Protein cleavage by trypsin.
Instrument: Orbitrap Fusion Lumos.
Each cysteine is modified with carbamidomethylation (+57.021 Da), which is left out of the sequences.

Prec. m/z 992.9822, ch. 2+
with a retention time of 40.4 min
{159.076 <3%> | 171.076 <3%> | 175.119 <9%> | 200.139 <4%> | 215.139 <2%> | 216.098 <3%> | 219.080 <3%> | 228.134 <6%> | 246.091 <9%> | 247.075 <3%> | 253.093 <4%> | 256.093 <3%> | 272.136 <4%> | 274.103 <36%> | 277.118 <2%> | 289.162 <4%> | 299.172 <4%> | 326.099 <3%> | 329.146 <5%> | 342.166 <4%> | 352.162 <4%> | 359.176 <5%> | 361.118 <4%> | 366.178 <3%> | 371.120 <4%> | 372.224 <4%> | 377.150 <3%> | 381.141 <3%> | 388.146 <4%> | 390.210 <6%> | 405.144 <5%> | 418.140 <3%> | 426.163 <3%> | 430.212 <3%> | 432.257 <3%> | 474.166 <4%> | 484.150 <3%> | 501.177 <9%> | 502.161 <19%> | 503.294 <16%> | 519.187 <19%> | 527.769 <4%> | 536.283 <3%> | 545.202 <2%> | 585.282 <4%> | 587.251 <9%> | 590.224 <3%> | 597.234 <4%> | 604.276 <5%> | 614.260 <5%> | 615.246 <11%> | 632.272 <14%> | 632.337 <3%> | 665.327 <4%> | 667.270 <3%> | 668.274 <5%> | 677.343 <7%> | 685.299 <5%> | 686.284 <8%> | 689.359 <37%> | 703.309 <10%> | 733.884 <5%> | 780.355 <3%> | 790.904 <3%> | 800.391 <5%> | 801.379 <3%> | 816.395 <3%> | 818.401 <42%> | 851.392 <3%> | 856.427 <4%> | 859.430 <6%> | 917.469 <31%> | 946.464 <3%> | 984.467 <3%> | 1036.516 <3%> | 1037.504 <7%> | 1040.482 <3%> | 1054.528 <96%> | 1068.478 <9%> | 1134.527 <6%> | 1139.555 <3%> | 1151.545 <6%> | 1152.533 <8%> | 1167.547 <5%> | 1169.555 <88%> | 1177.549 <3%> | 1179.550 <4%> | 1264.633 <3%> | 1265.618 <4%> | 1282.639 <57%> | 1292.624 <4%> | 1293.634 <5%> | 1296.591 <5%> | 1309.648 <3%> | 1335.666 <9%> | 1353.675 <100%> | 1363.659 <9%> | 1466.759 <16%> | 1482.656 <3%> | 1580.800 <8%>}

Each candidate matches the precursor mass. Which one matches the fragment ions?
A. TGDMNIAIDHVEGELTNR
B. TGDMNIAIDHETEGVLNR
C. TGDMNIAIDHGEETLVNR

Answer: A
Per candidate, the matched b and y ions number 31 for A, 23 for B and 23 for C.

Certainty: 90%
What each peak is: 159.076 b2, 175.119 y1, 200.139 int(NI-CO), 215.139 int(LT), 216.098 int(TN), 219.080 int(DM-CO), 228.134 int(NI), 246.091 int(MN), 247.075 int(DM), 253.093 int(DH), 256.093 b3-H2O, 272.136 y2-NH3, 274.103 b3, 289.162 y2, 299.172 int(NIA), 352.162 int(DHV), 359.176 int(MNI), 361.118 int(DMN), 366.178 int(IDH), 377.150 a4, 390.210 y3, 405.144 b4, 418.140 int(GDMN), 430.212 int(MNIA), 501.177 b5-H2O, 502.161 b5-NH3, 503.294 y4, 519.187 b5, 527.769 y9 2+, 585.282 y10 2+, 604.276 a6, 614.260 b6-H2O, 615.246 b6-NH3, 632.272 b6, 632.337 y5, 677.343 y12 2+, 685.299 b7-H2O, 686.284 b7-NH3, 689.359 y6, 703.309 b7, 733.884 y13 2+, 790.904 y14 2+, 800.391 y7-H2O, 801.379 y7-NH3, 816.395 b8, 818.401 y7, 856.427 y15 2+, 917.469 y8, 984.467 prec-NH3 2+, 1036.516 y9-H2O, 1037.504 y9-NH3, 1040.482 a10, 1054.528 y9, 1068.478 b10, 1139.555 a11, 1151.545 y10-H2O, 1152.533 y10-NH3, 1167.547 b11, 1169.555 y10, 1264.633 y11-H2O, 1265.618 y11-NH3, 1282.639 y11, 1296.591 b12, 1335.666 y12-H2O, 1353.675 y12, 1466.759 y13, 1482.656 b14, 1580.800 y14